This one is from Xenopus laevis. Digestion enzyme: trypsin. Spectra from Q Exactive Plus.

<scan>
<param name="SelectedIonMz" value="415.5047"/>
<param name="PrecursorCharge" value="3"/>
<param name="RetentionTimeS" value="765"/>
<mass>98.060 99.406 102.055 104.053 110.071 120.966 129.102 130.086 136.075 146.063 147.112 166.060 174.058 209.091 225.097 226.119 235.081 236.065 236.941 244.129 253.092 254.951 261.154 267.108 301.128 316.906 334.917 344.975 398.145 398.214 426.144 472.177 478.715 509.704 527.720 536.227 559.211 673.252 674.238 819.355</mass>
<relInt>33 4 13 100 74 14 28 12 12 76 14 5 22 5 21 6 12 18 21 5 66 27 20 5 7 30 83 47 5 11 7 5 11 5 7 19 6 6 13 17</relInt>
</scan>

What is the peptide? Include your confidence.
- [+42.0106]-MDHYEEHNK [0.99]

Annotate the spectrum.
immonium E at 102.055, immonium M at 104.053, immonium H at 110.071, y1-H2O at 129.102, y1-NH3 at 130.086, immonium Y at 136.075, a1 at 146.063, y1 at 147.112, b1 at 174.058, internal DH-CO at 225.097, y2-NH3 at 244.129, internal DH at 253.092, y2 at 261.154, internal EH at 267.108, internal HY at 301.128, a3 at 398.145, y3 at 398.214, b3 at 426.144, y7++ at 478.715, y8-NH3++ at 527.720, y8++ at 536.227, internal HYEE at 559.211, y6 at 819.355

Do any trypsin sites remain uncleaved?
None.

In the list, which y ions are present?
y1, y2, y3, y6, y7 and y8.